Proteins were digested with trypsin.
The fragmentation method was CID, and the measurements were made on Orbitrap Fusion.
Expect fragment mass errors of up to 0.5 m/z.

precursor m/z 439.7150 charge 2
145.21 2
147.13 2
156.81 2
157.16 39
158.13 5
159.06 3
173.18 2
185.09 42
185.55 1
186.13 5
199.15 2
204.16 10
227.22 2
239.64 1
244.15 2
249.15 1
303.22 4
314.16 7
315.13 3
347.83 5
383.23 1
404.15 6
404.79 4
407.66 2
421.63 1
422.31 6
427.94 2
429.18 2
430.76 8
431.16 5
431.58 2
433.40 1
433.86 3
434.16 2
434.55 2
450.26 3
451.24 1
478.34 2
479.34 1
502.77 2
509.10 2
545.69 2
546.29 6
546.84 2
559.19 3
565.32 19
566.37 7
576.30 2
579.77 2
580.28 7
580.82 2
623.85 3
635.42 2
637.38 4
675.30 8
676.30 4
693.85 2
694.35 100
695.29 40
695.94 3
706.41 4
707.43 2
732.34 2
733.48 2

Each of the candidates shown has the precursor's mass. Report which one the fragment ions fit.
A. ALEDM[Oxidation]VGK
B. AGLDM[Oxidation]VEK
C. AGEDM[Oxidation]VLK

Selected: A, ALEDM[Oxidation]VGK.

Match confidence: 0.99
Fragment assignments: 204.16 = y2 | 303.22 = y3 | 450.26 = y4 | 565.32 = y5 | 694.35 = y6 | 185.09 = b2 | 314.16 = b3 | 429.18 = b4 | 675.30 = b6 | 732.34 = b7 | 157.16 = a2 | 430.76 = parent-H2O^2 | 566.37 = y5 iso1 | 695.29 = y6 iso1